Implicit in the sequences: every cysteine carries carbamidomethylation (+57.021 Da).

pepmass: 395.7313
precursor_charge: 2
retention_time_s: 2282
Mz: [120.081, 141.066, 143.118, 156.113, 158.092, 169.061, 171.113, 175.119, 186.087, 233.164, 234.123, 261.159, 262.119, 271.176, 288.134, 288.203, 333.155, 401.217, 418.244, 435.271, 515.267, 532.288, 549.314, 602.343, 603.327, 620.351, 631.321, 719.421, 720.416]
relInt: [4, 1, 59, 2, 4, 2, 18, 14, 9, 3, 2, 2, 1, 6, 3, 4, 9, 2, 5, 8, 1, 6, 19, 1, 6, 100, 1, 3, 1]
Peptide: AVANFLR
Confidence: medium
Runners-up: AVANFIR (very low)
Measured neutral mass: 789.448 Da
Identified fragments (first sequence):
Imm-F 120.081
a2+ 143.118
y1-NH3+ 158.092
b2+ 171.113
y1+ 175.119
internal AN 186.087
internal FL-CO 233.164
internal NF-CO 234.123
internal FL 261.159
internal NF 262.119
y2-NH3+ 271.176
y2+ 288.203
internal ANF 333.155
y3-NH3+ 418.244
y3+ 435.271
y4-NH3+ 532.288
y4+ 549.314
y5-NH3+ 603.327
y5+ 620.351
y6+ 719.421

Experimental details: Derived from Homo sapiens. Digested with trypsin. Fragmentation was done with HCD.